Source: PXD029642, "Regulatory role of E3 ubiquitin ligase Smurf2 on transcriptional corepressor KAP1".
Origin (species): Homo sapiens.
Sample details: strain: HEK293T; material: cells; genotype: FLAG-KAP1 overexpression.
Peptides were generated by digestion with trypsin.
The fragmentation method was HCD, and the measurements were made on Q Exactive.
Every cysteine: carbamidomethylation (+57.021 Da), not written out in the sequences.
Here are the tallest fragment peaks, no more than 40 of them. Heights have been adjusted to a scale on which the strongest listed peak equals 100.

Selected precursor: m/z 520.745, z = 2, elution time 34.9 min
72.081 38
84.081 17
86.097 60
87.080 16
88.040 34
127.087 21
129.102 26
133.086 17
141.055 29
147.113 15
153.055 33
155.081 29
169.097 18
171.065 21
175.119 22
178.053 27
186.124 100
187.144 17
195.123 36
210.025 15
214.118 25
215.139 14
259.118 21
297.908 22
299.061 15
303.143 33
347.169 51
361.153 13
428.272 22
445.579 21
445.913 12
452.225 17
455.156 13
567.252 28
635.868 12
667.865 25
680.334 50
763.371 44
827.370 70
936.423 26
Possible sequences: {"NVM[Oxidation]LDNYR": "almost certain, 99%"}
Mods: oxidation on M3; Matched intensity: 45%; Cleavages seen: 5 of 7; Measured neutral mass: 1039.475 Da; Order not fixed by the main ion series: N1-V2, N6-Y7
Assigned peaks:
- y1, 175.119
- y3, 452.225
- y4, 567.252
- y5, 680.334
- y6, 827.370
- b2, 214.118
- b3, 361.153
- y6-CH4SO, 763.371
- a2, 186.124
- immonium V, 72.081
- immonium L/I, 86.097
- immonium D, 88.040